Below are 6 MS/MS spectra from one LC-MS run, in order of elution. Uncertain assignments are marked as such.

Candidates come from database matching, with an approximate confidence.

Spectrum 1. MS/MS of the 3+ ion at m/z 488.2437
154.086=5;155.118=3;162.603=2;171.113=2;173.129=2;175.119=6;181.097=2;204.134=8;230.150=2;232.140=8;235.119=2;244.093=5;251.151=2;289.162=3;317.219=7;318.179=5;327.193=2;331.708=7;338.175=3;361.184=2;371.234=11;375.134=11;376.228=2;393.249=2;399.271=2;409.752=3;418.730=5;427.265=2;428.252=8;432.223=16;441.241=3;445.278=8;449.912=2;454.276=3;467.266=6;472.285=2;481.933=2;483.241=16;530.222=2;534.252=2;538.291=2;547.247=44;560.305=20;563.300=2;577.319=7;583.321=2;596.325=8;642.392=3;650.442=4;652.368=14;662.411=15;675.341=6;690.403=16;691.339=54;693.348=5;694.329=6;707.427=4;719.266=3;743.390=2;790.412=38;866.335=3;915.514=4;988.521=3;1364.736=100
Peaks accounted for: 175.119 y1+ | 181.097 y3++ | 232.140 y2+ | 289.162 b5-H3PO4++ | 338.175 y6++ | 361.184 y3+ | 409.752 b7-H3PO4++ | 428.252 internal LKDA | 432.223 y4+ | 467.266 b8-H3PO4++ | 530.222 y5-NH3+ | 547.247 y5+ | 577.319 b5-H3PO4+ | 675.341 y6+ | 690.403 b6-H3PO4+
Possible identities:
#1 RHTLS[Phospho]LKDAEGR - favoured
#2 RHT[Phospho]LSLKDAEGR - outside chance
The doubt is over which residue is modified.
Observed mass: 1461.709 Da
Further peaks fit a co-eluting peptide: TKKNPTVMDQIGK, charge 3, m/z 487.27; its peaks: 204.134 y2+ | 230.150 b2+ | 317.219 y3+ | 445.278 y4+ | 472.285 b4+ | 560.305 y5+ | 790.412 y7+

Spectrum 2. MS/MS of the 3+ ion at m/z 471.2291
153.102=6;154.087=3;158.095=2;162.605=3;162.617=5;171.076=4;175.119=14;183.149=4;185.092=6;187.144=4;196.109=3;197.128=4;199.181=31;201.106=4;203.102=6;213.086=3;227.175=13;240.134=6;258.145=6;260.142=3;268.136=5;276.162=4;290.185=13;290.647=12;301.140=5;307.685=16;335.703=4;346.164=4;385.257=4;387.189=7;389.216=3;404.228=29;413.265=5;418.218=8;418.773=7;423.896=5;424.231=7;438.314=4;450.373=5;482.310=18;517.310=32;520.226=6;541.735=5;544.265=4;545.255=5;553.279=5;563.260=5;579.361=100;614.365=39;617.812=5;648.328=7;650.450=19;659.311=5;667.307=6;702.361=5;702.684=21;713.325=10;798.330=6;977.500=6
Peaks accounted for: 158.095 y1-NH3+ | 171.076 b2-H3PO4+ | 175.119 y1+ | 290.185 y5++ | 385.257 y3+ | 482.310 y4+ | 579.361 y5+
Possible identities:
#1 TS[Phospho]PTTHQPPPIR - favoured
#2 TSPTT[Phospho]HQPPPIR - outside chance
#3 T[Phospho]SPTTHQPPPIR - outside chance
The doubt is over which residue is modified.
Observed mass: 1410.665 Da

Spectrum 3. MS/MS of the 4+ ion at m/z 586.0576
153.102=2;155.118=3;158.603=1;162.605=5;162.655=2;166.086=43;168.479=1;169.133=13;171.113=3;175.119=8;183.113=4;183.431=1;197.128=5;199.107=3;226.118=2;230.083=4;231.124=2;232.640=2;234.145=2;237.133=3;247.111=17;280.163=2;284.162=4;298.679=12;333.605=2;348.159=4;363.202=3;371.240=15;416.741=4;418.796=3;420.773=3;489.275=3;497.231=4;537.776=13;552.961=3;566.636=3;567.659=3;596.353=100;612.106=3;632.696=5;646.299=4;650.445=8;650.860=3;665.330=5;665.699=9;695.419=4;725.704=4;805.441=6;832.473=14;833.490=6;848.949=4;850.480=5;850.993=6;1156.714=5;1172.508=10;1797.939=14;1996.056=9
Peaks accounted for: 169.133 internal PV-CO | 171.113 internal TP-CO | 175.119 y1+ | 183.113 b2-CH4SO+ | 197.128 internal PV | 199.107 internal TP | 226.118 internal PQ | 237.133 internal HV | 247.111 b2+ | 284.162 b3-CH4SO+ | 298.679 y5++ | 348.159 b3+ | 371.240 y3+ | 416.741 y7++ | 596.353 y5+ | 695.419 y6+ | 832.473 y7+ | 848.949 y15++ | 850.480 y16-H3PO4++ | 1797.939 y16+
Possible identities:
#1 VM[Oxidation]TPVTSGKTS[Phospho]PVKHVPQPVR - favoured
#2 VM[Oxidation]TPVTSGKT[Phospho]SPVKHVPQPVR - outside chance
#3 VM[Oxidation]TPVTS[Phospho]GKTSPVKHVPQPVR - outside chance
The doubt is over which residue is modified.
Observed mass: 2340.201 Da

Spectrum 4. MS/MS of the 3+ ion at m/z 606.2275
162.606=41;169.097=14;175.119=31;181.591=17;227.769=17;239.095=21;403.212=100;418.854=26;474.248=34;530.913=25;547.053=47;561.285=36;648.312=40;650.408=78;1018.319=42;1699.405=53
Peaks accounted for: 175.119 y1+ | 403.212 y3+ | 474.248 y4+ | 561.285 y5+ | 648.312 y6+
Possible identities:
#1 [Acetyl]-AEQS[Phospho]NSDGEESSAPMR - uncertain
#2 [Acetyl]-AEQSNS[Phospho]DGEESSAPMR - outside chance
The doubt is over which residue is modified.
Observed mass: 1815.661 Da

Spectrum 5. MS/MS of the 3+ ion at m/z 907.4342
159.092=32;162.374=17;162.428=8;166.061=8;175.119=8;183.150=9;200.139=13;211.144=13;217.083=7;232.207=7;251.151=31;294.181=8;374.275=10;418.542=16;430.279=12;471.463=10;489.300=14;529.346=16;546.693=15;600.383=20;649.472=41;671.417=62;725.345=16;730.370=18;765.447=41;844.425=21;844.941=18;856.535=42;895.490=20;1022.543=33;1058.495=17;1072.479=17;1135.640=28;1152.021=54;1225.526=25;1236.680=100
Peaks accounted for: 200.139 b2+ | 374.275 y3+ | 489.300 y4+ | 765.447 y6+ | 844.941 y15-NH3++ | 1022.543 y8+ | 1135.640 y9+ | 1236.680 y10+
Possible identities:
#1 AKS[Phospho]MDSSDLSDGPITLQEYLDVKK - outside chance
#2 AKSMDSS[Phospho]DLSDGPITLQEYLDVKK - outside chance
#3 AKSMDSSDLS[Phospho]DGPITLQEYLDVKK - outside chance
#4 AKSMDS[Phospho]SDLSDGPITLQEYLDVKK - outside chance
The doubt is over which residue is modified.
Source protein: ARF GTPase-activating protein GIT1-like isoform X1 (LOC113058530, A0A6P6LFR3) | Observed mass: 2719.281 Da

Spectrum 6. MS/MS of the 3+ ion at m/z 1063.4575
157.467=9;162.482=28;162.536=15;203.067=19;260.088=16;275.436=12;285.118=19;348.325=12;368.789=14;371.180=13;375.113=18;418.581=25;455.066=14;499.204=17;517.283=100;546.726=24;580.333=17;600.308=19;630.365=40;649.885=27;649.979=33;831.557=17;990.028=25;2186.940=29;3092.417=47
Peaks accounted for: 203.067 b2+ | 260.088 b3+ | 375.113 b4+ | 517.283 y4+ | 630.365 y5+
Possible identities:
#1 SDGDSISYEYSSLKEEES[Phospho]PIM[Oxidation]DLPC[Carbamidomethyl]LK - uncertain
Observed mass: 3187.351 Da

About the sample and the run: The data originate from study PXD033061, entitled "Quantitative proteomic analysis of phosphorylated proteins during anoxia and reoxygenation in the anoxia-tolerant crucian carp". organism=Carassius carassius. Sample details: material: brain; extract: phosphopeptides (TiO2 enrichment). The proteins were cleaved with trypsin. The instrument in this experiment was Q Exactive.